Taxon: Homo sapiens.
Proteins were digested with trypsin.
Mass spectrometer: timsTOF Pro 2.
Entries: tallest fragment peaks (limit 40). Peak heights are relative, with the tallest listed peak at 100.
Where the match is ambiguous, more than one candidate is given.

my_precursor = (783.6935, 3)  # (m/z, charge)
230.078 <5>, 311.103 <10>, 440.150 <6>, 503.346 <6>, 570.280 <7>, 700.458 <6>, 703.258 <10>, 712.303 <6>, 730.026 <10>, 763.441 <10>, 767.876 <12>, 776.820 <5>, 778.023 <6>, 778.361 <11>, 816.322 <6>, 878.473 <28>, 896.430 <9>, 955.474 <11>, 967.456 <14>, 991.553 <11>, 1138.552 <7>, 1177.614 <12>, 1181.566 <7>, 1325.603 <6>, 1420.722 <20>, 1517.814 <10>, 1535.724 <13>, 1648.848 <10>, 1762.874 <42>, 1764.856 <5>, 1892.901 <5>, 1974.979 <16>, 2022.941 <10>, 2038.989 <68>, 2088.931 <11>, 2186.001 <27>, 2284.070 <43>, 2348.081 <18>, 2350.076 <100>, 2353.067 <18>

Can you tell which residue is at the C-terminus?
It is arginine (R).

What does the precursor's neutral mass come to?
2348.059 Da, calculated as (m/z − 1.00728) × 3.

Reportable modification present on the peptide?
Yes. Reportable: oxidation on M2 and oxidation on M15.

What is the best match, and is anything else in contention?
YM(ox)EFDLNNEGEIDLM(ox)SLKR (0.99)

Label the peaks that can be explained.
2038.989 -> y17; 1762.874 -> y15; 878.473 -> y7; 2186.001 -> y18; 1420.722 -> y12; 1974.979 -> y17-CH4SO; 1177.614 -> y10; 767.876 -> y13++; 991.553 -> y8; 778.361 -> precursor-NH3+++ isotope; 955.474 -> y16++; 311.103 -> b2; 763.441 -> y6; 440.150 -> b3; 778.023 -> precursor-NH3+++; 1892.901 -> y16-NH3
Likely also present: GLASGDVAAIFM(ox)ENR, charge 2, m/z 783.88; its peaks: 712.303 -> y5; 896.430 -> y7; 967.456 -> y8; 1325.603 -> y12